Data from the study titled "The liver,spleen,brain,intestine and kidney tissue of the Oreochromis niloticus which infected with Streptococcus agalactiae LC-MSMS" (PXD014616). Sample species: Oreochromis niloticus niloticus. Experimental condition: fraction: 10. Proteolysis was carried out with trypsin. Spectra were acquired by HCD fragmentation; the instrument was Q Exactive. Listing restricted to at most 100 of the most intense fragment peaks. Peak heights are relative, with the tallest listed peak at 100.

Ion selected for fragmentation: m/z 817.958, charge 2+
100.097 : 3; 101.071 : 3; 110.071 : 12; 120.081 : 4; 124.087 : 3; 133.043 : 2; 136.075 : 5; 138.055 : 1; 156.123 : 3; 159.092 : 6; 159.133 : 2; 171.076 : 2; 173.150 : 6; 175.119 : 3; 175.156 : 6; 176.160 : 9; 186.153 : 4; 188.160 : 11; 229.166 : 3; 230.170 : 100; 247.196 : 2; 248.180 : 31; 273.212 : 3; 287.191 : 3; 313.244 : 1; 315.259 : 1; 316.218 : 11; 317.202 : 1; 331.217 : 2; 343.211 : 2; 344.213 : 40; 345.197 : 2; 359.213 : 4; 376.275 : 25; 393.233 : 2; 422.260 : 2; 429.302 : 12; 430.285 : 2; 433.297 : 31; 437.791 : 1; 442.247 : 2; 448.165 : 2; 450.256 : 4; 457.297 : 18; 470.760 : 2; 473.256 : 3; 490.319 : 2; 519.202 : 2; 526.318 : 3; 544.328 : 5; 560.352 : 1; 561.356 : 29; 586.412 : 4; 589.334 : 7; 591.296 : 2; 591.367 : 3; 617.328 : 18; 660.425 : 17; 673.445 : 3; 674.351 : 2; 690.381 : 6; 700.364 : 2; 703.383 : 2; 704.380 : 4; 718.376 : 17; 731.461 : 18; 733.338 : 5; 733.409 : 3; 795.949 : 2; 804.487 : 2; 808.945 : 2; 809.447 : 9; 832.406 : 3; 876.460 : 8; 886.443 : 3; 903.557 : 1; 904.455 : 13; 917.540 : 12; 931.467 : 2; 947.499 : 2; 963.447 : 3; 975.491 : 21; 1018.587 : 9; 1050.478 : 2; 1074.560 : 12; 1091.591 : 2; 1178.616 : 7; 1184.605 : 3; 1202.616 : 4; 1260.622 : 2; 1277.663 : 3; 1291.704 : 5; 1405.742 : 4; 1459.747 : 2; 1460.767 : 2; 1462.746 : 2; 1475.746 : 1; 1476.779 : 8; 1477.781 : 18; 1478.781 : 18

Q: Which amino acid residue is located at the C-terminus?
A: Lysine (K).

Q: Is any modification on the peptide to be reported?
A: Yes, it bears a TMT 6/10/11-plex tag on the N-terminus, carbamidomethylation on C3 and a TMT 6/10/11-plex tag on K10.

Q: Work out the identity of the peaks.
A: 101.071 Q immonium, 133.043 C(cam) immonium, 159.092 W immonium, 230.170 tag ion, 316.218 a1, 344.213 b1, 376.275 y1, 429.302 a2, 433.297 y2, 448.165 internal C[Carbamidomethyl]TW, 457.297 b2, 519.202 internal C[Carbamidomethyl]TWA, 544.328 y3-NH3, 561.356 y3, 589.334 a3, 617.328 b3, 660.425 y4, 690.381 a4, 700.364 b4-H2O, 718.376 b4, 731.461 y5, 808.945 p-H2O^2, 809.447 p-NH3^2, 876.460 a5, 886.443 b5-H2O, 904.455 b5, 917.540 y6, 947.499 a6, 975.491 b6, 1018.587 y7, 1074.560 b7, 1178.616 y8, 1184.605 b8-H2O, 1202.616 b8, 1291.704 y9

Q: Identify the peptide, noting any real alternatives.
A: [TMT6plex]-NLC[Carbamidomethyl]TWAVQGK[TMT6plex] (prob. 0.99)

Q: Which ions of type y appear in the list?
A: y1, y2, y3, y4, y5, y6, y7, y8 and y9.

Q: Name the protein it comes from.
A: Zgc:162944 (zgc:162944, A0A669F5Y5), residues 130 to 139.

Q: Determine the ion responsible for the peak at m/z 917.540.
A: The ion at m/z 917.540 is y6, corresponding to the last 6 residues (WAVQGK), charge 1+.

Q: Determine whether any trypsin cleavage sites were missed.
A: Missed sites: 0.